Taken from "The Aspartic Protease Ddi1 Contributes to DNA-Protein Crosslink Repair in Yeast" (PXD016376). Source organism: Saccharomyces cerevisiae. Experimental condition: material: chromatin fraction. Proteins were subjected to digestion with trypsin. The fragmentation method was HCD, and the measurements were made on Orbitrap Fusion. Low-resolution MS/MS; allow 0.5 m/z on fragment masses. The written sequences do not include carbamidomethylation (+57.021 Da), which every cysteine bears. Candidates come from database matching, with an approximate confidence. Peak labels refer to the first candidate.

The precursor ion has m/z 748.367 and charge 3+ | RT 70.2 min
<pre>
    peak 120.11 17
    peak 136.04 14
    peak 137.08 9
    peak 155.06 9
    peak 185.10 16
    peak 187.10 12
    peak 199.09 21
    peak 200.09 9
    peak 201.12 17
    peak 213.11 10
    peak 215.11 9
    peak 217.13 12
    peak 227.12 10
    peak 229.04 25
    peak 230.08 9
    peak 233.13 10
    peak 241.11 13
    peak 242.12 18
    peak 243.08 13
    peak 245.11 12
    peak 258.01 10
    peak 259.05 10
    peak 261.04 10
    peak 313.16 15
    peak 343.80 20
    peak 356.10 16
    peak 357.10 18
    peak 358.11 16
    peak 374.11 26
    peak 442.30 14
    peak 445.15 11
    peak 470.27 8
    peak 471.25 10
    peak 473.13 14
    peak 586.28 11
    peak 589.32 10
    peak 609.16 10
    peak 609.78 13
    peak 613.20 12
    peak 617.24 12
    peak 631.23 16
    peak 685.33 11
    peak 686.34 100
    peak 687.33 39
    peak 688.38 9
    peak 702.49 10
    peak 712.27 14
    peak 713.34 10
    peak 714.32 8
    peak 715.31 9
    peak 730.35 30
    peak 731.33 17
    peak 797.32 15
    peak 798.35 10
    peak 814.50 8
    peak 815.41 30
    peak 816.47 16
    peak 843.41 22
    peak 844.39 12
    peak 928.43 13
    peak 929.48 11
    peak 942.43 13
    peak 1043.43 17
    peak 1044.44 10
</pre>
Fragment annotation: 155.06 = y1, 242.12 = y2, 313.16 = y3, 442.30 = y4, 589.32 = y5, 686.34 = y6, 343.80 = y6 2+, 815.41 = y7, 928.43 = y8, 1043.43 = y9, 261.04 = b2, 374.11 = b3, 631.23 = b5, 730.35 = b6, 843.41 = b7, 942.43 = b8, 715.31 = b12 2+, 797.32 = y7-H2O, 356.10 = b3-H2O, 613.20 = b5-H2O, 712.27 = b6-H2O, 233.13 = a2, 120.11 = imm F, 687.33 = y6 M+1, 731.33 = b6 M+1, 816.47 = y7 M+1, 844.39 = b7 M+1, 1044.44 = y9 M+1
Hits: {"EMIQEVIVEEDLEPFEASK(+8.01)": "99%"}
Elemental formula: C92[13C]6H155N19[15N]2O36S
Monoisotopic mass: 2242.0806 Da
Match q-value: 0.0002
Protein: Fatty acid synthase subunit alpha (FAS2, P19097)
Residues: 1120-1138
Precursor neutral mass: 2242.079 Da